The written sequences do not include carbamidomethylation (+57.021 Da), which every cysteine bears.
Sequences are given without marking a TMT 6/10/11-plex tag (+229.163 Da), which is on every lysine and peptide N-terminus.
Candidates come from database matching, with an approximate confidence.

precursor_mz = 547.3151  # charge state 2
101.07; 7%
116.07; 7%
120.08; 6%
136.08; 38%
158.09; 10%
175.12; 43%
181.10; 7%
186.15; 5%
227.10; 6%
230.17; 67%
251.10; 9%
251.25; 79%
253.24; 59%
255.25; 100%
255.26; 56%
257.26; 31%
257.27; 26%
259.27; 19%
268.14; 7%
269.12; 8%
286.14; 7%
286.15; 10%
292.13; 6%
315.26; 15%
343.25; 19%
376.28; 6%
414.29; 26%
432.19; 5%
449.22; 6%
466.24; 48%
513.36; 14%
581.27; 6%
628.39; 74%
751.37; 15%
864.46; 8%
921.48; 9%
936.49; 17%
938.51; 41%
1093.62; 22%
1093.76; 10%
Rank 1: LAVDYQR
Reliability: 0.98
Formula: C46[13C]4H81N12[15N]O14 | Calculated monoisotopic mass: 1092.6130 Da | Intensity explained: 45% | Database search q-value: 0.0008 | Neutral mass: 1092.616 Da
Annotated peaks: 175.12: y_1, 466.24: y_3, 581.27: y_4, 751.37: y_6, 343.25: b_1, 414.29: b_2, 513.36: b_3, 628.39: b_4, 158.09: y_1-NH3, 286.15: y_2-NH3, 449.22: y_3-NH3, 315.26: a_1, 1093.62: precursor, 286.14: internal AVD, 101.07: Imm-Q, 136.08: Imm-Y, 230.17: tag ion

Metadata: The material is from Cyprinodon variegatus. Experimental condition: run type: fraction series; material: liver; sex: male; TMT mix: 5 ethinyl estradiol 100 ng/L pools and 5 solvent control (DMSO) pools; time: 7 days exposure. Digested with trypsin. Acquired on LTQ Orbitrap Elite.